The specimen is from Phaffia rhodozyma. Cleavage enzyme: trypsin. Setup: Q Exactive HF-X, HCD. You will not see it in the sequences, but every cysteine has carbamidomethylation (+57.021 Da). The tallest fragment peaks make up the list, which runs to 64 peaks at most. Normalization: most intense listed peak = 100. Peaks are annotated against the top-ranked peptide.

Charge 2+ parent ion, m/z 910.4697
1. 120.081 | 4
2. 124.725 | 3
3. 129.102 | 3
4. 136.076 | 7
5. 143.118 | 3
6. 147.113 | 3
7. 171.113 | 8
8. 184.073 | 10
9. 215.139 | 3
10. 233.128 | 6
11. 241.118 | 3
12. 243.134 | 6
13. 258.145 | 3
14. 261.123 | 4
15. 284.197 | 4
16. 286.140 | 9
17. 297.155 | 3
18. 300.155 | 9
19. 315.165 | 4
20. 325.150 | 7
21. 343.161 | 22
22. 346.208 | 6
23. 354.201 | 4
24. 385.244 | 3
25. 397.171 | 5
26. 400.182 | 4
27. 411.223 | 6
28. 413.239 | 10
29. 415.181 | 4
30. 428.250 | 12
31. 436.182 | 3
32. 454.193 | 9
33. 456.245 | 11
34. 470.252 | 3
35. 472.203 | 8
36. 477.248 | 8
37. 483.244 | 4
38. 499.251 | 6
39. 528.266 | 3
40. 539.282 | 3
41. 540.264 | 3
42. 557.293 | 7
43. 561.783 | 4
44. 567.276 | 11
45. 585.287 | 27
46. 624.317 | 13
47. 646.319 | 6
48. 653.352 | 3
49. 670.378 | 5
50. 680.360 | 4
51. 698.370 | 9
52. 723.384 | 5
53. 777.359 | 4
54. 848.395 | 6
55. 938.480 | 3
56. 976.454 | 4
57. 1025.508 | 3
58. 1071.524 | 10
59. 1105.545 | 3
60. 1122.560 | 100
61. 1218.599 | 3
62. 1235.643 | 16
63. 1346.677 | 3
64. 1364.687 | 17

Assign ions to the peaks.
y1 at 147.113, y3 at 346.208, y4 at 477.248, y5 at 624.317, y6 at 723.384, y8 at 938.480, y9 at 1025.508, y10 at 1122.560, y10^2 at 561.783, y11 at 1235.643, y12 at 1364.687, b3 at 286.140, b4 at 343.161, b5 at 456.245, b6 at 585.287, b7 at 698.370, y1-H2O at 129.102, y12-H2O at 1346.677, b4-H2O at 325.150, b6-H2O at 567.276, b7-H2O at 680.360, a3 at 258.145, a4 at 315.165, a5 at 428.250, a6 at 557.293, a7 at 670.378, internal-LG-CO at 143.118, internal-LG at 171.113, internal-IE-CO at 215.139, internal-IE at 243.134, internal-LGI at 284.197, internal-GIE at 300.155, internal-PSSQ at 400.182, internal-LGIE at 413.239, internal-PSSQV at 499.251, internal-PSSQVF at 646.319, immonium F at 120.081

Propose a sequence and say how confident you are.
GDLGIEIPSSQVFMAQK, probability 99%

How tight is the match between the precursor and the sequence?
m/z (calc) = 910.4666; error = +3.4 ppm.

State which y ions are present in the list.
y1, y3, y4, y5, y6, y8, y9, y10, y11 and y12.

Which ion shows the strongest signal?
The peak at m/z 1122.560 is assigned to y10, which represents the last 10 residues (PSSQVFMAQK), charge 1+.

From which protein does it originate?
Pyruvate kinase (A0A0F7SM74), residues 279 to 295.